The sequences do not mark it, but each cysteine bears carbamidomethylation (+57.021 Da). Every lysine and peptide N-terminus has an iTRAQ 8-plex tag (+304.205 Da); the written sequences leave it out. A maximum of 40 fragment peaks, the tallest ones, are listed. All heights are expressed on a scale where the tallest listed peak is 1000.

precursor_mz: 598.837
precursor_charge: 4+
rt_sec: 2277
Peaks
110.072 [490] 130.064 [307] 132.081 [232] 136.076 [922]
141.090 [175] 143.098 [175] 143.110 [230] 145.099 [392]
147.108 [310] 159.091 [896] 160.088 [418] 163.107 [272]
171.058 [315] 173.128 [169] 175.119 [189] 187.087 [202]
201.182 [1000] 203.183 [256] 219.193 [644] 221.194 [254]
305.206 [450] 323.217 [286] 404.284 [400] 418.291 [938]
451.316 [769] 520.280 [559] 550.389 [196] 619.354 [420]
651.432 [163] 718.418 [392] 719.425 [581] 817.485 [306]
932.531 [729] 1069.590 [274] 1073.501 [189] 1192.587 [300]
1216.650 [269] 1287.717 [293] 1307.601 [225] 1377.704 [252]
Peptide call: VSLDVNHFAPDELTVK, probability 99%
Modifications: only the fixed ones | Calculated mass: 2391.3259 Da | Explained intensity: 26% | From protein: Truncated hsp25 (Hspb1, Q9Z2L2) | Residues: 20-35 | Residues whose order the peaks leave open: S2-D4, V5-N6, P10-L13
Fragment assignments:
110.072,imm. H
404.284,b1
451.316,y1
550.389,y2
651.432,y3
719.425,b4
932.531,b6
1069.590,b7
1216.650,b8
1287.717,b9

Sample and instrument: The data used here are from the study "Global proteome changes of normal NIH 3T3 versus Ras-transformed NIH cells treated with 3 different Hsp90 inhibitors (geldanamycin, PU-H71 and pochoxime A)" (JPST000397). The specimen is from Mus musculus. Conditions of this sample: material: cultured fibroblast cells; time: 24 h treatment; medium: DMEM with 10% fetal bovine serum; mixed in run: normal NIH-3T3 and Ras-transformed NIH-3T3 cells treated with vehicle (DMSO), geldanamycin, PU-H71 or pochoxime A. Enzymatic digestion was performed using trypsin. Spectra from TripleTOF 5600.